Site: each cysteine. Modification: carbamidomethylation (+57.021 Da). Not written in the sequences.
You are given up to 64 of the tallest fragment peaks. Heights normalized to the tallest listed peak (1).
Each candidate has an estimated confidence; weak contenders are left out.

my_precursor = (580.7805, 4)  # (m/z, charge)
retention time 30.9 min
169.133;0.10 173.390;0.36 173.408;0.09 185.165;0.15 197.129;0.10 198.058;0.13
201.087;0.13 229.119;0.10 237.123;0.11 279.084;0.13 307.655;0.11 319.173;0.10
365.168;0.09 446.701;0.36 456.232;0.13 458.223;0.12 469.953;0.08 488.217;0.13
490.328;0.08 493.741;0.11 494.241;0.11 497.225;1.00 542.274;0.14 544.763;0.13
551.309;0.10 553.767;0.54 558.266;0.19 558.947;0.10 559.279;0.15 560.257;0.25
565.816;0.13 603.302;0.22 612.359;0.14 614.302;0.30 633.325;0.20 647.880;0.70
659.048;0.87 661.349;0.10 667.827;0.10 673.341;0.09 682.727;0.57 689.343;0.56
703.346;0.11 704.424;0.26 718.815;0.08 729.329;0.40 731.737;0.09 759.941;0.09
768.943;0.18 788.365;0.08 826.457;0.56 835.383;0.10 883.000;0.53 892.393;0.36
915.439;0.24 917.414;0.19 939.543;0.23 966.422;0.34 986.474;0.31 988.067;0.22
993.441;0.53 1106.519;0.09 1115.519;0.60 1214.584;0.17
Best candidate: YGLHAFPEAEVITYDGTHGSR - 0.99
Mods: none
Molecular formula: C104H150N28O33
Cleavages seen: 12 of 20
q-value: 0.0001
Protein match: Long-chain-fatty-acid--CoA ligase (FEAC_23600, A0A0D8FRX7)
Location: 20-40
Protein's organism: Ferrimicrobium acidiphilum
Neutral mass: 2319.093 Da
Ions assigned: internal EA (201.087), internal EV (229.119), y6(2+) (307.655), y3 (319.173), y7(2+) (365.168), y8(2+) (446.701), y4 (456.232), b8(2+) (458.223), y9-18(2+) (488.217), b9(2+) (493.741), b9(2+)+i (494.241), y9(2+) (497.225), b5 (542.274), y10-18(2+) (544.763), y10(2+) (553.767), b10(2+) (558.266), y11(2+) (603.302), y6 (614.302), a6 (661.349), y12(2+) (667.827), b6 (689.343), y13(2+) (703.346), y7 (729.329), y8 (892.393), b8 (915.439), b9 (986.474), y9 (993.441), y10 (1106.519), b10 (1115.519), b11 (1214.584)

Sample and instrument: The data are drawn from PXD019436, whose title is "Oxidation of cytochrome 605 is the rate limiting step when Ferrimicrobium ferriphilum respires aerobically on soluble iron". The sample under study is from Ferrimicrobium acidiphilum DSM 19497. Recorded for this sample: run type: fraction series; strain: DSM 19497; material: cells; fraction: basic reverse phase fraction 10. The peptides come from proteins digested with trypsin. Note that the data were acquired on Orbitrap Fusion with HCD fragmentation.